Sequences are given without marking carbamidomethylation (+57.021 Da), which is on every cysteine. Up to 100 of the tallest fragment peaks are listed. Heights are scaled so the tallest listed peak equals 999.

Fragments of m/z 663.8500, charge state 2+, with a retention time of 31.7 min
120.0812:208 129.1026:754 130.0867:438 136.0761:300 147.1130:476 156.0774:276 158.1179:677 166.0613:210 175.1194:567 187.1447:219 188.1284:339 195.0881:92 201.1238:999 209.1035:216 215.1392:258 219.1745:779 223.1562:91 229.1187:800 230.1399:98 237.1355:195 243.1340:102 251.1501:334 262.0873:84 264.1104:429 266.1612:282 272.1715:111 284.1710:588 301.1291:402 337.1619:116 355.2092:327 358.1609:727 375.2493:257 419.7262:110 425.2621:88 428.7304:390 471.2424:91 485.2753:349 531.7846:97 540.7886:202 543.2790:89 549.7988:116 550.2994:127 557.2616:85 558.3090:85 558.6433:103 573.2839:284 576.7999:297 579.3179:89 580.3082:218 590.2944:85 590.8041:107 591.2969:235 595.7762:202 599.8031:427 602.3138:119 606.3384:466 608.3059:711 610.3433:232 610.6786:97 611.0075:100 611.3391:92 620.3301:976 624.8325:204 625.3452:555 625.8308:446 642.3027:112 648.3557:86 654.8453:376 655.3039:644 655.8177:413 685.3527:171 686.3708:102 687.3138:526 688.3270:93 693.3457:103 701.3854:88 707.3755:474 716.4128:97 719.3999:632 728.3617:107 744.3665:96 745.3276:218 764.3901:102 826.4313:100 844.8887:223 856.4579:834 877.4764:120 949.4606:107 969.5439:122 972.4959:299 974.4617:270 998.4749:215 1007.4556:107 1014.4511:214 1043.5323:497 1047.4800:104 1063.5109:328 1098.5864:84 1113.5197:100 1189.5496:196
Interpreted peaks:
y(1)-H2O: 129.1026
y(1)-NH3: 130.0867
y(1): 147.1130
a(2): 201.1238
int AH: 209.1035
int LE-CO: 215.1392
int LH-CO: 223.1562
b(2): 229.1187
int HV: 237.1355
int LE: 243.1340
int LH: 251.1501
y(2)-H2O: 266.1612
y(2): 284.1710
int HQA: 337.1619
y(3): 355.2092
b(3): 358.1609
y(7)++: 428.7304
b(4): 471.2424
y(8)++: 485.2753
y(9)-H2O++: 540.7886
y(9)++: 549.7988
y(9)++ iso1: 550.2994
a(5): 580.3082
b(5)-H2O: 590.2944
b(10)++: 590.8041
y(10)++: 606.3384
b(5): 608.3059
y(5): 620.3301
prec-H2O++: 654.8453
b(6): 707.3755
y(6): 719.3999
b(7)-H2O: 826.4313
y(7): 856.4579
y(8): 969.5439
b(8): 972.4959
b(9): 1043.5323
y(9): 1098.5864
Assignment: DLELHVHQAHK
Certainty: 0.99
Elemental formula: C58H91N19O17
Calculated mass: 1325.6840 Da
Precursor error: +1.1 ppm
Explained intensity: 50%
Bonds covered: 9 of 10
Protein: Zinc finger protein 516 (ZNF516, Q92618)
Protein positions: 188-198
Species: Homo sapiens
Measured neutral mass: 1325.685 Da

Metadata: Sample species: Homo sapiens. Recorded for this sample: run type: fraction series; strain: HEK293; material: cells; dose: 250 µg peptide; fraction: 06. Proteolytic enzyme: trypsin. The peptide ions were fragmented by HCD.